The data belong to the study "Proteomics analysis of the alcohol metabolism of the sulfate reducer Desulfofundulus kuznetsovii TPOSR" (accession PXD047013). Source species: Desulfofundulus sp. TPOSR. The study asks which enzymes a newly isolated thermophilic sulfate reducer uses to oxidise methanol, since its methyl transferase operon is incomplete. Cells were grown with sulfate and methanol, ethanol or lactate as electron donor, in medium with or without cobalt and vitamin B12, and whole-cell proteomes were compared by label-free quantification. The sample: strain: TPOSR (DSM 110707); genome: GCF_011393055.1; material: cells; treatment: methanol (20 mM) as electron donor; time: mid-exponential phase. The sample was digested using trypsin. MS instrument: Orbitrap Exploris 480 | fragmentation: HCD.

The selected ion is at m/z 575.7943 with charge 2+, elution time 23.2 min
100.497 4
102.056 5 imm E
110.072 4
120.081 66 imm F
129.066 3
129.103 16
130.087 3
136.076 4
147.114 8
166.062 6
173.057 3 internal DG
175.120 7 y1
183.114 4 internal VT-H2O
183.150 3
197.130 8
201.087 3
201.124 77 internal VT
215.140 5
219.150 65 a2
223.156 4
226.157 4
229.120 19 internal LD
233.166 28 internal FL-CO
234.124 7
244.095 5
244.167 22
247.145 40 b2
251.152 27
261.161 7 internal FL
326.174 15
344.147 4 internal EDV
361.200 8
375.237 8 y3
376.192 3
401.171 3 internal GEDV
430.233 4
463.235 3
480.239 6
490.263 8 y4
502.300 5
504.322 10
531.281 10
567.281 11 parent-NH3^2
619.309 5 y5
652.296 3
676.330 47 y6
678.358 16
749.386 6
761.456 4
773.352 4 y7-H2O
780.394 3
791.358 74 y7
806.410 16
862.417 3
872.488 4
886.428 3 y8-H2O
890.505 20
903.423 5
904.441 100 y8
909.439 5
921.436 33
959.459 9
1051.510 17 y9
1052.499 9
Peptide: VFLDGEDVTR
Probability: 0.99
Calculated mass: 1149.5666 Da
Mass error: +6.5 ppm
Intensity explained: 65%
Bond coverage: 8 of 9
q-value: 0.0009
From protein: Cytidylate kinase (cmk, A0A1M6HHF0)
Observed mass: 1149.574 Da